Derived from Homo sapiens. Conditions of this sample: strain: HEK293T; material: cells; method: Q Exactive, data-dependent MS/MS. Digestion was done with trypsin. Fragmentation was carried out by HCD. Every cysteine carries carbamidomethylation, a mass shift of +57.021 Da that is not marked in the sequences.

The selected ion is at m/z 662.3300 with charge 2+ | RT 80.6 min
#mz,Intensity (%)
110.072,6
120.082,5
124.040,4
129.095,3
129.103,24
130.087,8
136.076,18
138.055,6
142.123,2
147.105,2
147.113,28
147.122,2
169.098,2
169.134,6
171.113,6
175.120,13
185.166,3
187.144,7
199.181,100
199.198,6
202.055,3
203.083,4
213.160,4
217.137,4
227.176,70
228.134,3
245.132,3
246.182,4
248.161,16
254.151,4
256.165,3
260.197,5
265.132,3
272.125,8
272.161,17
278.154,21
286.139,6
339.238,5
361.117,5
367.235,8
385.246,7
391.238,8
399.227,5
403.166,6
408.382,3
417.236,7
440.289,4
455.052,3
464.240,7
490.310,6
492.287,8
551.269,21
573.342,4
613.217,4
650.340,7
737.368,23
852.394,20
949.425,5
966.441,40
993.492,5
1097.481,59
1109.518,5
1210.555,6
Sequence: LLMNDSVSSETK
Assignment confidence: secure, 99%
Modified residues: none
Molecular formula: C54H94N14O22S
Monoisotopic mass: 1322.6388 Da
Mass error: +5.0 ppm
Bonds covered: 10 of 11
Species: Homo sapiens
Order not shown by the fragments: S9-E10
Marked peaks: {"a2": 199.181, "b2": 227.176, "y10": 1097.481, "y9": 966.441, "y1": 147.113, "y1-H2O": 129.103, "y7": 737.368, "y5": 551.269, "y8": 852.394, "y2": 248.161, "y1-NH3": 130.087, "y4": 464.240, "y6": 650.340, "y11": 1210.555, "int. MND": 361.117, "int. LM-CO": 217.137, "int. LM": 245.132}